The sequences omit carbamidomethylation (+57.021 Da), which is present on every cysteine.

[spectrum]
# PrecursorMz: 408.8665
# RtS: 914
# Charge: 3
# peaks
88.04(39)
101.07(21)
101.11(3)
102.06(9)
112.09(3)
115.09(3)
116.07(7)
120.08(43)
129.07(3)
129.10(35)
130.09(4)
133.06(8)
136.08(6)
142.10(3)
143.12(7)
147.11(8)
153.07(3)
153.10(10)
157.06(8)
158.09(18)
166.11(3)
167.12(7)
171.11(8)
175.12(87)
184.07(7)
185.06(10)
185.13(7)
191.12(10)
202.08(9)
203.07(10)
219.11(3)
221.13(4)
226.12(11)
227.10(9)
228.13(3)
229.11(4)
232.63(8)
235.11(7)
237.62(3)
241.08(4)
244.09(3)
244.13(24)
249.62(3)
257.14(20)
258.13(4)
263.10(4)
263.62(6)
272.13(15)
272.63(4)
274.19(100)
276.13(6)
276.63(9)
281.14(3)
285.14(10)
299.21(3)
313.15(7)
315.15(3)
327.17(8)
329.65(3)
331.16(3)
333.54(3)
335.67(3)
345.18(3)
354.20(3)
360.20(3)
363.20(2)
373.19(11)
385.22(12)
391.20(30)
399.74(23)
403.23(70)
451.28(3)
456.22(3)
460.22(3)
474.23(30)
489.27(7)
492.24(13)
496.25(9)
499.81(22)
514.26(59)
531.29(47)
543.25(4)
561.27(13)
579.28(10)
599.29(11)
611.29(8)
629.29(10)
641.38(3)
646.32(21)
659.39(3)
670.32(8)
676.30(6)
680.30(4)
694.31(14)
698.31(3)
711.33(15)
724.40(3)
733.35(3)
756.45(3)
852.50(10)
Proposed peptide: KDFTSDQEVR
Conf.: almost certain, 99%
Calculated monoisotopic mass: 1223.5782 Da | Cleavages seen: 8 of 9 | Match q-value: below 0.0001 | Source protein: Oxidoreductase,beta-subunit (FRAAL1050, Q0RRV0) | Neutral mass: 1223.578 Da
Ion assignments:
88.04 → imm D
101.07 → imm Q
101.11 → a1
102.06 → imm E
112.09 → imm R-NH3
120.08 → imm F
158.09 → y1-NH3
175.12 → y1
185.06 → int(SD-H2O)
203.07 → int(SD)
226.12 → b2-H2O
227.10 → b2-NH3
235.11 → int(DF-CO)
237.62 → b4-H2O++
244.09 → int(DQ)
244.13 → b2
263.10 → int(DF)
274.19 → y2
281.14 → b5-H2O++
315.15 → y5-NH3++
363.20 → a3
373.19 → b3-H2O
385.22 → y3-H2O
391.20 → b3
403.23 → y3
474.23 → b4-H2O
492.24 → b4
514.26 → y4-NH3
531.29 → y4
561.27 → b5-H2O
579.28 → b5
629.29 → y5-NH3
646.32 → y5
676.30 → b6-H2O
694.31 → b6
733.35 → y6

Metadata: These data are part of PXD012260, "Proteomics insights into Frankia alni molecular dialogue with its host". Species sampled: Frankia alni ACN14a. Recorded for this sample: strain: ACN14a. The protein sample was treated with trypsin for digestion. Tandem mass spectra were obtained on Q Exactive.